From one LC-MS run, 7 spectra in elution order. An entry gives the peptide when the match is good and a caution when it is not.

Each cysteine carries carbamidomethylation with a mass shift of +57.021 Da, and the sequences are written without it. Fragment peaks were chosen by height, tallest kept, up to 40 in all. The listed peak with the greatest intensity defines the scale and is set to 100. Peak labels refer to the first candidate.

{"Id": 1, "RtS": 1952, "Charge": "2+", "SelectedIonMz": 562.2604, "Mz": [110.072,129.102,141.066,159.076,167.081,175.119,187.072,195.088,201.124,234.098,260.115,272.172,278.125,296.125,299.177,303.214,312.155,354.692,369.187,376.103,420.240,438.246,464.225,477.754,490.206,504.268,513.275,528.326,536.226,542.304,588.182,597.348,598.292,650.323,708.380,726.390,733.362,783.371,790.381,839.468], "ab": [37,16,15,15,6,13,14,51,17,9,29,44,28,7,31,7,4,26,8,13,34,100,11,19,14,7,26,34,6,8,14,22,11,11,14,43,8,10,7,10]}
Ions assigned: 303.214 y2 +RK, 528.326 y4 +PQ, 187.072 b2 +AD, 129.102 y1-H2O, 597.348 y5-H3PO4, 299.177 y5-H3PO4²⁺, 726.390 y6-H3PO4, 839.468 y7-H3PO4, 420.240 y7-H3PO4²⁺, 477.754 y8-H3PO4²⁺, 159.076 a2, 513.275 precursor-H3PO4²⁺
Putative peptide: ADLES[+79.9663]PQRK
Estimated confidence: almost certain, 99%

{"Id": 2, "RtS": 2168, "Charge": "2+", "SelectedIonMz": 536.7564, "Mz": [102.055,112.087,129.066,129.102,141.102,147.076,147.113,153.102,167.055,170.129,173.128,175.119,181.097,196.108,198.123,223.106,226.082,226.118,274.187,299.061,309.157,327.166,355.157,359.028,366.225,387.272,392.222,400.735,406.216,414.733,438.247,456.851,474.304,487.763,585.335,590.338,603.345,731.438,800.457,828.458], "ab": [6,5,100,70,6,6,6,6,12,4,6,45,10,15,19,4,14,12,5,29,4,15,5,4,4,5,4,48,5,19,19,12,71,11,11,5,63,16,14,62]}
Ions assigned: 175.119 y1 +R, 274.187 y2 +V, 387.272 y3 +L, 474.304 y4 +S, 603.345 y5 +E, 731.438 y6 +K, 366.225 y6²⁺, 585.335 y5-H2O, 800.457 y7-H3PO4, 400.735 y7-H3PO4²⁺, 147.076 a2, 487.763 precursor-H3PO4²⁺, 102.055 immonium E, 112.087 immonium R-NH3
Putative peptide: SSS[+79.9663]KESLVR
Estimated confidence: highly likely, 95%

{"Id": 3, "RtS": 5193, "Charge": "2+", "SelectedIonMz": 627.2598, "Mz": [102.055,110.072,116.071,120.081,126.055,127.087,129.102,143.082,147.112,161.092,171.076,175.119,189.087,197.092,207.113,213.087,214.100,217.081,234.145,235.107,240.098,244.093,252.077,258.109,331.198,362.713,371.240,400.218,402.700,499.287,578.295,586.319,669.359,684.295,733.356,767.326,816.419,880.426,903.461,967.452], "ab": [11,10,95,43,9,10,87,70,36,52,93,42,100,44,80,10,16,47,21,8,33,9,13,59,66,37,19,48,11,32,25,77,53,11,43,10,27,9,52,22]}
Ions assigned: 147.112 y1 +K, 234.145 y2 +S, 331.198 y3 +P, 684.295 y6 +SVS[+79.9663], 189.087 b2 +ST, 129.102 y1-H2O, 400.218 y4-H3PO4, 499.287 y5-H3PO4, 586.319 y6-H3PO4, 733.356 y7-H3PO4, 880.426 y8-H3PO4, 967.452 y9-H3PO4, 171.076 b2-H2O, 258.109 b3-H2O, 161.092 a2, 207.113 int. SF-CO, 235.107 int. SF, 120.081 immonium F
Putative peptide: STSFM[+15.9949]SVS[+79.9663]PSK
Estimated confidence: almost certain, 99%

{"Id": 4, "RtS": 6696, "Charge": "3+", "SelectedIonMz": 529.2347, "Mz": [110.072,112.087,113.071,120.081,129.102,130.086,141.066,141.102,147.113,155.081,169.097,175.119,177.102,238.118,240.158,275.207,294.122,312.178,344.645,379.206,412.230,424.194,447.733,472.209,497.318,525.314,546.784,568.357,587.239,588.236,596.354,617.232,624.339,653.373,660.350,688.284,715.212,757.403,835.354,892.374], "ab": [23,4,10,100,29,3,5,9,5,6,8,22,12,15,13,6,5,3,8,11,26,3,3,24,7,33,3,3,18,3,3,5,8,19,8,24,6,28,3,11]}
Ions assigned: 175.119 y1 +R, 312.178 y2 +H, 472.209 y3 +C, 587.239 y4 +D, 294.122 y4²⁺, 688.284 y5 +T, 344.645 y5²⁺, 835.354 y6 +F, 892.374 y7 +G, 120.081 b2-NH3²⁺, 412.230 b4-H3PO4, 525.314 b5-H3PO4, 596.354 b6-H3PO4, 653.373 b7-H3PO4, 110.072 immonium H, 112.087 immonium R-NH3
Putative peptide: RVSS[+79.9663]LAGFTDCHR
Estimated confidence: more likely than not, 65%
Also possible: RVS[+79.9663]SLAGFTDCHR (less likely, 30%)

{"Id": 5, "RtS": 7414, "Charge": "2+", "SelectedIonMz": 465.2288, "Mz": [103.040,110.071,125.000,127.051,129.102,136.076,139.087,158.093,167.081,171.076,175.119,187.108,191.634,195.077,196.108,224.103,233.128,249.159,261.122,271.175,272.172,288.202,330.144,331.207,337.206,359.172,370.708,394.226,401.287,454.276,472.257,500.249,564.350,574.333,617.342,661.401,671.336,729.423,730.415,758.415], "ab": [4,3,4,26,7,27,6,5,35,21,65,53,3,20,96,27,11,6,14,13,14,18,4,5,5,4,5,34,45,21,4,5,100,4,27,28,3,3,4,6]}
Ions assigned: 175.119 y1 +R, 288.202 y2 +L, 401.287 y3 +I, 564.350 y4 +Y, 661.401 y5 +P, 331.207 y5²⁺, 158.093 y1-NH3, 271.175 y2-NH3, 171.076 b2-H3PO4, 233.128 int. PY-CO, 261.122 int. PY, 136.076 immonium Y
Putative peptide: TS[+79.9663]PYILR
Estimated confidence: highly likely, 85%
Also possible: T[+79.9663]SPYILR (less likely, 15%)

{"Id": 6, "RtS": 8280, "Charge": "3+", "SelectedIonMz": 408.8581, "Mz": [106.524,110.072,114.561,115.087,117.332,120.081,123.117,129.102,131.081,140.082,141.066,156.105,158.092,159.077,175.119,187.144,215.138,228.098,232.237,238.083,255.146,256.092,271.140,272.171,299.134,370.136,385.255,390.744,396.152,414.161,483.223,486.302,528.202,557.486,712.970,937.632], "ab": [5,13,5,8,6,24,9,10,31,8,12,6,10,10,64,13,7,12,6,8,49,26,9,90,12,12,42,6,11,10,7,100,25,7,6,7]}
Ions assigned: 175.119 y1 +R, 272.171 y2 +P, 385.255 y3 +L, 486.302 y4 +T, 159.077 b2 +SA, 158.092 y1-NH3, 255.146 y2-NH3, 141.066 b2-H2O, 228.098 b3-H3PO4, 299.134 b4-H3PO4, 414.161 b5-H3PO4, 528.202 b6-H3PO4, 131.081 a2, 187.144 int. LT-CO, 215.138 int. LT
Putative peptide: SAS[+79.9663]ADNLTLPR
Estimated confidence: more likely than not, 65%
Also possible: S[+79.9663]ASADNLTLPR (less likely, 30%)

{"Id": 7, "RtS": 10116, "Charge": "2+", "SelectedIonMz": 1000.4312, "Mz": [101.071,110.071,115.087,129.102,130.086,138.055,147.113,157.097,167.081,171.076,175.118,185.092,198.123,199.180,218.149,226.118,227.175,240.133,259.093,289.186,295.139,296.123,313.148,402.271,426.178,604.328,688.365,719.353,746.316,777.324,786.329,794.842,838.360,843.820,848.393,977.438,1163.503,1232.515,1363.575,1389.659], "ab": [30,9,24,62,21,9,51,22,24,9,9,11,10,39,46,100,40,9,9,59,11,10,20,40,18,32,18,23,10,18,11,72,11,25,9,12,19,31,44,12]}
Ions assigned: 147.113 y1 +K, 218.149 y2 +A, 289.186 y3 +A, 402.271 y4 +L, 604.328 y6 +SD, 719.353 y7 +D, 848.393 y8 +E, 977.438 y9 +E, 1163.503 y11 +GE, 227.175 b2 +LL, 129.102 y1-H2O, 130.086 y1-NH3, 1232.515 y12-H3PO4, 1363.575 y13-H3PO4, 746.316 y14-H3PO4²⁺, 794.842 y15-H3PO4²⁺, 838.360 y16-H3PO4²⁺, 199.180 a2, 157.097 int. SP-CO, 167.081 int. SP-H2O, 185.092 int. SP, 198.123 int. PQ-CO, 226.118 int. PQ, 259.093 int. EE, 295.139 int. SPQ-H2O, 313.148 int. SPQ, 101.071 immonium Q
Putative peptide: LLSPQMS[+79.9663]GEEEDSDLAAK
Estimated confidence: almost certain, 99%

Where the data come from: Sampled organism(s): Homo sapiens. Sample details: health: multiple myeloma; strain: MM.1S; extract: phosphopeptide enrichment (Fe3+-IMAC). Cleaved with trypsin. Spectra were recorded on Q Exactive Plus using HCD fragmentation.